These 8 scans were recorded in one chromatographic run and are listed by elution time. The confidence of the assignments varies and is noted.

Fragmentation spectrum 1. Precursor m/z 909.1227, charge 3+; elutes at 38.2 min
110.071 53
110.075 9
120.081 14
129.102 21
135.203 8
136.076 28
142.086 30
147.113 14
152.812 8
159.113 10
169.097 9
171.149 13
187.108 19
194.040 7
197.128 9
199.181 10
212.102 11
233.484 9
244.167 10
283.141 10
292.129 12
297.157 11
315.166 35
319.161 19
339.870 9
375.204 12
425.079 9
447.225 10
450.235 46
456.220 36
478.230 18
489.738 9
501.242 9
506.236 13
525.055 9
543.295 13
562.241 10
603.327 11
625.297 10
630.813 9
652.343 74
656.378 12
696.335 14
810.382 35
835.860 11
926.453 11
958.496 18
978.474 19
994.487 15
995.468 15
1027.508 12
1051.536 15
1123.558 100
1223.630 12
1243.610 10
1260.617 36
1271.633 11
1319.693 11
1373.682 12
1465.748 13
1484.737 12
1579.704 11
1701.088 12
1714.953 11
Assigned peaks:
147.113	y1
319.161	y3
456.220	y4
652.343	y6
1123.558	y10
1260.617	y11
630.813	y11 2+
958.496	y17 2+
315.166	b3
478.230	b4
625.297	b5
696.335	b6
810.382	b7
978.474	b9
489.738	b9 2+
1465.748	b13
129.102	y1-H2O
1484.737	y13-NH3
297.157	b3-H2O
159.113	a1
450.235	a4
169.097	internal-PA
197.128	internal-PV
212.102	internal-NP
283.141	internal-ANP
292.129	internal-GAY
375.204	internal-FVQ
506.236	internal-PVHGD
543.295	internal-PAFVQ
656.378	internal-PAFVQI
110.071	H immonium
120.081	F immonium
136.076	Y immonium
Best candidate: K[+58.0055]GAYFANPAFVQIHPTC[+57.0215]IPVHGDK
Chance of being right: 0.70
Alternatives: other 0.30
Precursor neutral mass: 2724.346 Da

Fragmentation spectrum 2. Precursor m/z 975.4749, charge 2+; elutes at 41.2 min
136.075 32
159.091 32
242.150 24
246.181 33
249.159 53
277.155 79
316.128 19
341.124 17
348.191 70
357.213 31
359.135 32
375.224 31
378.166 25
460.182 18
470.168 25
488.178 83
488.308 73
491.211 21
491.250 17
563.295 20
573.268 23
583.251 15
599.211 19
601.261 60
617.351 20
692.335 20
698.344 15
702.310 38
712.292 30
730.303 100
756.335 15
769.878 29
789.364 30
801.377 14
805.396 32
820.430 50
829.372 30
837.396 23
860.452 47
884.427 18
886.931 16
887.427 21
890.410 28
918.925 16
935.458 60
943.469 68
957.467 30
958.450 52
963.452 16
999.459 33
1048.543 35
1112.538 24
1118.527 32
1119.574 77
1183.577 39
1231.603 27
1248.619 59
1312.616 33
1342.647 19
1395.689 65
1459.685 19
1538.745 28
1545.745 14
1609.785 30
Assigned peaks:
789.364	y7
890.410	y8
1118.527	y10
1231.603	y11
1545.745	y13
242.150	b3
1342.647	y12-NH3
943.469	b8-H2O
136.075	Y immonium
159.091	W immonium
Best candidate: GLAYWQIEVTGPNHDLH
Chance of being right: 0.55
Alternatives: other 0.45
Precursor neutral mass: 1948.935 Da

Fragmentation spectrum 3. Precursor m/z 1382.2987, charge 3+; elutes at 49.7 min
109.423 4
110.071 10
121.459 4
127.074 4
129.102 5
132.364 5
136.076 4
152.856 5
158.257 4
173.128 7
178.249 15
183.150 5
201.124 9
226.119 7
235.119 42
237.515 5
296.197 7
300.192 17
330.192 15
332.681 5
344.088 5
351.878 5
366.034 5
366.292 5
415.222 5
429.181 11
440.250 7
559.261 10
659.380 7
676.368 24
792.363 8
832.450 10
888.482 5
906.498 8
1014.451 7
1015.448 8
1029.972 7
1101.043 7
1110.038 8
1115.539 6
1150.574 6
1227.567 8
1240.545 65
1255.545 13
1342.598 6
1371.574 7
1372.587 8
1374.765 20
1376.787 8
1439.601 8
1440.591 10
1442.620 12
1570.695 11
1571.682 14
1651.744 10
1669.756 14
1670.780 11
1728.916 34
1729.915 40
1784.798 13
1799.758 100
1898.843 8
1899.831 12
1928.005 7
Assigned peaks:
1014.451	y9
1240.545	y11
1371.574	y12
1442.620	y13
1571.682	y14
1799.758	y16
1898.843	y17
235.119	b2
792.363	b8
1255.545	b12
1342.598	b13
1570.695	b15
1669.756	b16
1784.798	b17
330.192	b3-H2O
559.261	b5-H2O
1439.601	b14-H2O
1440.591	b14-NH3
1651.744	b16-H2O
1029.972	b19-NH3 2+
415.222	internal-VSDL
429.181	internal-PMEA
110.071	H immonium
136.076	Y immonium
1015.448	y9 iso1
1372.587	y12 iso1
1899.831	y17 iso1
Best candidate: HPINDGGTFC[+57.0215]GVSDLVDKYGLVPMEAMPESYSAENTSR at M+1
Chance of being right: 0.90
Modified residues: carbamidomethylation on C10 | Monoisotopic mass: 4142.8660 Da | Precursor neutral mass: 4143.874 Da (M+1 peak)

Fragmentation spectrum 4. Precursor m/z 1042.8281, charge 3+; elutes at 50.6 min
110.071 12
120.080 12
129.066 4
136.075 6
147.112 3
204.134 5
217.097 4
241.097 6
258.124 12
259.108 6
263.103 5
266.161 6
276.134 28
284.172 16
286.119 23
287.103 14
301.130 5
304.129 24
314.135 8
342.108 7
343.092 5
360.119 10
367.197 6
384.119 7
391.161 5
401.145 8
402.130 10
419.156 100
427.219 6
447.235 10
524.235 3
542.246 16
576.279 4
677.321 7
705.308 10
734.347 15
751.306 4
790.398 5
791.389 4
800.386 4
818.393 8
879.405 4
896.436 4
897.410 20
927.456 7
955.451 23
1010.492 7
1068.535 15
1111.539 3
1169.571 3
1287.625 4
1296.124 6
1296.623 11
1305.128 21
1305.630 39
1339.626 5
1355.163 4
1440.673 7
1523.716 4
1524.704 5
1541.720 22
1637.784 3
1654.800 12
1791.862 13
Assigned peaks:
147.112	y1
284.172	y2
447.235	y3
576.279	y4
677.321	y5
734.347	y6
897.410	y7
1010.492	y8
1111.539	y9
1339.626	y11
1440.673	y12
1541.720	y13
1654.800	y14
1791.862	y15
896.436	y15 2+
1305.128	y22 2+
304.129	b2
419.156	b3
266.161	y2-H2O
879.405	y7-H2O
1523.716	y13-H2O
1524.704	y13-NH3
1637.784	y14-NH3
1296.124	y22-H2O 2+
1296.623	y22-NH3 2+
286.119	b2-H2O
287.103	b2-NH3
401.145	b3-H2O
402.130	b3-NH3
129.066	a1
276.134	a2
391.161	a3
263.103	internal-FD
301.130	internal-YH
314.135	internal-PTD
427.219	internal-PTDL
542.246	internal-PTDLD
705.308	internal-PTDLDY
110.071	H immonium
120.080	F immonium
136.075	Y immonium
1305.630	y22 2+ iso1
Best candidate: [+42.0106]-NFDVPTDLDYLHITTNNTIYGTEYHK
Chance of being right: 0.70
Alternatives: other 0.30
Precursor neutral mass: 3125.462 Da

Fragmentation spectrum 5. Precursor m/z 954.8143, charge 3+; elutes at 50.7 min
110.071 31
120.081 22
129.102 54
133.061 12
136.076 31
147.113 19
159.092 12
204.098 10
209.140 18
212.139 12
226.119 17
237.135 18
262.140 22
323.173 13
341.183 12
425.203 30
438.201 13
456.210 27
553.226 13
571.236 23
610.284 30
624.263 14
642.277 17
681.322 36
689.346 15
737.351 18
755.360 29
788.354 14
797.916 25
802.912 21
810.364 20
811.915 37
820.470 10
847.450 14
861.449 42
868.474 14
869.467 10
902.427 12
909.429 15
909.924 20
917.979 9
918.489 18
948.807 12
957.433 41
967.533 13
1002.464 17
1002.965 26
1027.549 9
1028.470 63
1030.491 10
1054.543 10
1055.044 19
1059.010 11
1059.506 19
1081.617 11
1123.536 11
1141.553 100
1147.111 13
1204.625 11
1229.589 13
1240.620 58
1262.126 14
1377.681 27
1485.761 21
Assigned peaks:
147.113	y1
262.140	y2
425.203	y3
610.284	y5
681.322	y6
810.364	y7
957.433	y8
1028.470	y9
1141.553	y10
1240.620	y11
1377.681	y12
689.346	y12 2+
1054.543	y18 2+
341.183	b3
456.210	b4
571.236	b5
642.277	b6
755.360	b7
902.427	b8
1485.761	b13
811.915	b14 2+
861.449	b15 2+
129.102	y1-H2O
204.098	y3-H2O 2+
1123.536	y10-H2O
323.173	b3-H2O
438.201	b4-H2O
553.226	b5-H2O
624.263	b6-H2O
737.351	b7-H2O
802.912	b14-H2O 2+
948.807	p-H2O 3+
209.140	internal-HV-CO
237.135	internal-HV
110.071	H immonium
120.081	F immonium
136.076	Y immonium
1055.044	y18 2+ iso1
Best candidate: [+26.0157]-EGKDDAIFKNDLLHVIAFEAGQYDK
Chance of being right: 0.85
Alternatives: other 0.15
Modified residues: an acetaldehyde adduct on the N-terminus | Monoisotopic mass: 2861.4236 Da | Precursor neutral mass: 2861.421 Da

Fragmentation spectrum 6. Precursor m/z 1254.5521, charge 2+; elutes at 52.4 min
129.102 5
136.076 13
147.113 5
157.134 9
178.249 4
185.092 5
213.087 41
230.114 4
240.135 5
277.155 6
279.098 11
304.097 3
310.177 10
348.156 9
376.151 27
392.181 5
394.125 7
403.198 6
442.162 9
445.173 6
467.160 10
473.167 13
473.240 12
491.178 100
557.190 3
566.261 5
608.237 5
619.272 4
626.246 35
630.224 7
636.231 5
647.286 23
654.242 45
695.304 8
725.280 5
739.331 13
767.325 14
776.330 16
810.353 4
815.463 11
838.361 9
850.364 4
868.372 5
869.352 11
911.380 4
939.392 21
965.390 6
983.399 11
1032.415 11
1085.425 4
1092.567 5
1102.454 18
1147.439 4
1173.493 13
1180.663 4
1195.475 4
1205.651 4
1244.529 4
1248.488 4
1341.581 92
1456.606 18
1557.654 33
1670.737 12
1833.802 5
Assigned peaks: none made
Best candidate: no peptide assigned
Precursor neutral mass: 2507.090 Da

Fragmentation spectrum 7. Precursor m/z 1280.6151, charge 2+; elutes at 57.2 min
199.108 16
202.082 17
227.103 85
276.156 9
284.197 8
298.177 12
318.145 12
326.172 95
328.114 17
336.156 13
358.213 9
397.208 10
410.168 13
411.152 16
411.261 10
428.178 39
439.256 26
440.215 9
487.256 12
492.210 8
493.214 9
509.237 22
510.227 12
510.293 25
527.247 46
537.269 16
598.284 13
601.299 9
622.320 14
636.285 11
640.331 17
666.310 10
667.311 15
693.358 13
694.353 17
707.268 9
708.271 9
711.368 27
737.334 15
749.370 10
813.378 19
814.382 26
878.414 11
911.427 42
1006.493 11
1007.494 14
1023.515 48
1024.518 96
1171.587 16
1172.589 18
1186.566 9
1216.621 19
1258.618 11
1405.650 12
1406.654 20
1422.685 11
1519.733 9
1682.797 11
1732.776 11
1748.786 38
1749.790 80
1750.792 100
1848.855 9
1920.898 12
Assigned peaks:
276.156	y2
667.311	y5
814.382	y6
1024.518	y8
1171.587	y9
1258.618	y10
1748.786	y14
202.082	b2
1006.493	y8-H2O
1007.494	y8-NH3
693.358	b7-NH3
1172.589	y9 iso1
1749.790	y14 iso1
1750.792	y14 iso2
Best candidate: SNPAQIVVPDDYSFPLFEDFEK at M+3
Chance of being right: 0.50
Alternatives: SNPAQ[+0.9840]IVVPDDYSFPLFEDFEK at M+2 0.20; SN[+0.9840]PAQIVVPDDYSFPLFEDFEK at M+2 0.10; other 0.20
Precursor neutral mass: 2559.216 Da (M+3 peak)

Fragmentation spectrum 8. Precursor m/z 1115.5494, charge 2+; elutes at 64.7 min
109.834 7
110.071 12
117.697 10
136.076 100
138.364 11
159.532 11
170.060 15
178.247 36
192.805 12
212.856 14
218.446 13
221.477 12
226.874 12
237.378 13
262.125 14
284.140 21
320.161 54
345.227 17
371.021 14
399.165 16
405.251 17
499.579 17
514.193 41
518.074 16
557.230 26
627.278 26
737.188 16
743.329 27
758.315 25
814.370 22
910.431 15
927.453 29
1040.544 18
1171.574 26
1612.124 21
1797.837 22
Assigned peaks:
399.165	y3
557.230	y5
743.329	y7
814.370	y8
927.453	y9
1040.544	y10
1171.574	y11
1797.837	y16
320.161	b3
910.431	y9-NH3
284.140	internal-PW
514.193	internal-PWDD
627.278	internal-PWDDI
758.315	internal-PWDDIM
110.071	H immonium
136.076	Y immonium
Best candidate: VGYLPWDDIMLLASVSAEHN
Chance of being right: 0.90
Modified residues: none | Monoisotopic mass: 2229.0776 Da | Precursor neutral mass: 2229.084 Da

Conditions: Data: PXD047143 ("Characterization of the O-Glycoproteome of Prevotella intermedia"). The sample material stems from Prevotella intermedia ATCC 25611 = DSM 20706. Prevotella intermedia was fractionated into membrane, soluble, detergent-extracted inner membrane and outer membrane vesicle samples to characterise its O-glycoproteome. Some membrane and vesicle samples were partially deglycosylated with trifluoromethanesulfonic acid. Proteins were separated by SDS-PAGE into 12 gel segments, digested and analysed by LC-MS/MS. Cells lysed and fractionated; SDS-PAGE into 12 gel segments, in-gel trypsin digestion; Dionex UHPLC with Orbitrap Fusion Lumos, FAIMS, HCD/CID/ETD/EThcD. Experimental condition: strain: ATCC 25611. Proteins were digested with trypsin. MS used: Orbitrap Fusion Lumos.